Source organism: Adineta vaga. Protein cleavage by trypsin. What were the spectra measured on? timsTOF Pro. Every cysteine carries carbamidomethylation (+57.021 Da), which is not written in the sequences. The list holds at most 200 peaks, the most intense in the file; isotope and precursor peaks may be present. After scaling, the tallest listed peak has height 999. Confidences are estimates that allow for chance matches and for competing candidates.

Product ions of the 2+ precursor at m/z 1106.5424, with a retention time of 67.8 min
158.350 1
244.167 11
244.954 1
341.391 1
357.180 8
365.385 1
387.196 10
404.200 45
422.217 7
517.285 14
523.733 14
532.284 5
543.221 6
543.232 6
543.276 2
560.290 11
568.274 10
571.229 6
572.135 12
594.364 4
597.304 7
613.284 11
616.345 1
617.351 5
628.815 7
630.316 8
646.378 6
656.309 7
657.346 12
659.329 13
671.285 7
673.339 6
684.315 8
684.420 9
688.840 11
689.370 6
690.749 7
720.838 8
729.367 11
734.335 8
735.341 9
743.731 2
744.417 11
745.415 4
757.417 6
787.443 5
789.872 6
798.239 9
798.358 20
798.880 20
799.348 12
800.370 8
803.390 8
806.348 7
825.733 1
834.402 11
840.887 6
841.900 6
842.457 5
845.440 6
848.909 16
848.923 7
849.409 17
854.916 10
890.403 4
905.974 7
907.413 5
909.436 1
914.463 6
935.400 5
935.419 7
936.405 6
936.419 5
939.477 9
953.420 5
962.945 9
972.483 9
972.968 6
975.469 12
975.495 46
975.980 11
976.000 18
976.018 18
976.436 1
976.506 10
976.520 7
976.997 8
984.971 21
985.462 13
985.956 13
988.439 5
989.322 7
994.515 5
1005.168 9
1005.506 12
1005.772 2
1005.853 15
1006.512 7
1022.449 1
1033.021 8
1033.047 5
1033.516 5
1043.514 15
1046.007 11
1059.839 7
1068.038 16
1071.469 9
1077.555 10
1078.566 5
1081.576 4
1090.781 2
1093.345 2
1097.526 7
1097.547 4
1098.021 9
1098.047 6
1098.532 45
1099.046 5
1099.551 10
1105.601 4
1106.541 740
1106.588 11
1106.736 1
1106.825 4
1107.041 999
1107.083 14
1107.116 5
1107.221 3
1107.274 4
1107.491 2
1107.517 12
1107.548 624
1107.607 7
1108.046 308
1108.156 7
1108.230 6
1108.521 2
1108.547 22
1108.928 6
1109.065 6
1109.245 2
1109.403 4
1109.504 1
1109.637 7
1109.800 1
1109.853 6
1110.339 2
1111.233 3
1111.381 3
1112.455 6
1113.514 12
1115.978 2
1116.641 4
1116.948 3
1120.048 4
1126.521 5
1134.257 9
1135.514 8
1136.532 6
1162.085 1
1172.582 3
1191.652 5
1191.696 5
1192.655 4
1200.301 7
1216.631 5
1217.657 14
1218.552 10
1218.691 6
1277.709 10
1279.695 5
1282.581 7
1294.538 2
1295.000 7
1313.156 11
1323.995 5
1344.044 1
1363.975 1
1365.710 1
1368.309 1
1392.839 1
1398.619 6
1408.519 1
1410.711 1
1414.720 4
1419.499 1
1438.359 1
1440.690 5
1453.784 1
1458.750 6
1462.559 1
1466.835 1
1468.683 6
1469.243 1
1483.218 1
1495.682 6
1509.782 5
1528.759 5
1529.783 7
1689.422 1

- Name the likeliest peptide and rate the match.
  FN(deam)GGGHLNHSIFWQVLCPK, probability 0.98

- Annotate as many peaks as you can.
  y2 at 244.17, y3 at 404.20, internal GHLN at 422.22, y4 at 517.29, a6 at 543.23, b11(2+) at 568.27, b6 at 571.23, y5 at 616.35, b7 at 684.32, y6 at 744.42, y6 M+1 at 745.42, b14-H2O(2+) at 789.87, b8 at 798.36, b14(2+) at 798.88, b9 at 935.42, b9 M+1 at 936.42, y17(2+) at 975.50, y17(2+) M+1 at 976.00, y17(2+) M+2 at 976.51, b17(2+) at 984.97, b10 at 1022.45, y18(2+) at 1033.02, y18(2+) M+1 at 1033.52, y8 at 1077.56, y8 M+1 at 1078.57, parent-H2O(2+) at 1097.53, parent-H2O(2+) M+1 at 1098.02, parent-NH3(2+) at 1098.05, y11 at 1414.72, a13 at 1440.69, b13 at 1468.68, y12 at 1528.76

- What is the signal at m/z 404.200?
  The ion at m/z 404.200 is y3, corresponding to the last 3 residues (CPK), charge 1+.

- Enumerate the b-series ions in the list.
  b6, b7, b8, b9, b10, b11, b13, b14 and b17.